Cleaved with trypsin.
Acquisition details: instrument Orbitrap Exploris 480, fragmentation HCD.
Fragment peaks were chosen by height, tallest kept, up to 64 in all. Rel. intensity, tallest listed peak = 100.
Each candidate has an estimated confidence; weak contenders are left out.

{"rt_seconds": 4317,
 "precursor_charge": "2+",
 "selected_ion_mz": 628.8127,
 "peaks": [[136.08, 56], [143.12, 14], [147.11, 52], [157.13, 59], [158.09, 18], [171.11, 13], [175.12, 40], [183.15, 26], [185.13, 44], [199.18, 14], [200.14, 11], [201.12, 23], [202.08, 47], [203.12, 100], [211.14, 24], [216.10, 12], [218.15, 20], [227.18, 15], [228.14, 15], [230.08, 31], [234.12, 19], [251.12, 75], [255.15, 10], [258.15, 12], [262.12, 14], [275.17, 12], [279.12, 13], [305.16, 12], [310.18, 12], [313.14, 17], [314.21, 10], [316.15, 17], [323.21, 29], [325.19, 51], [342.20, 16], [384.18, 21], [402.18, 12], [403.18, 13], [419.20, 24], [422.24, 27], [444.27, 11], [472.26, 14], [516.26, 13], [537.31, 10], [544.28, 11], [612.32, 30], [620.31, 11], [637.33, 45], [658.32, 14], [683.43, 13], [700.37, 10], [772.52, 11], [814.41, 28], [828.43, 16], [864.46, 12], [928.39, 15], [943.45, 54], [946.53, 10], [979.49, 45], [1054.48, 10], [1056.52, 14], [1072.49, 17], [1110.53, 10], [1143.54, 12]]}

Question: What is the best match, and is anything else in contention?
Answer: LAEN[+0.9840]GLNSFYK (99%)

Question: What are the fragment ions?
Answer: 147.11 (y1), 310.18 (y2), 544.28 (y4), 658.32 (y5), 828.43 (y7), 943.45 (y8), 1072.49 (y9), 1143.54 (y10), 185.13 (b2), 1110.53 (b10), 1054.48 (y9-18), 157.13 (a2), 136.08 (Y immonium)

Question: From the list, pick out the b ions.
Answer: b2 and b10.

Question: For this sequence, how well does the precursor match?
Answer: Since the calculated m/z is 628.8115, the error works out to +1.9 ppm.

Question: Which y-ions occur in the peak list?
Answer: y1, y2, y4, y5, y7, y8, y9 and y10.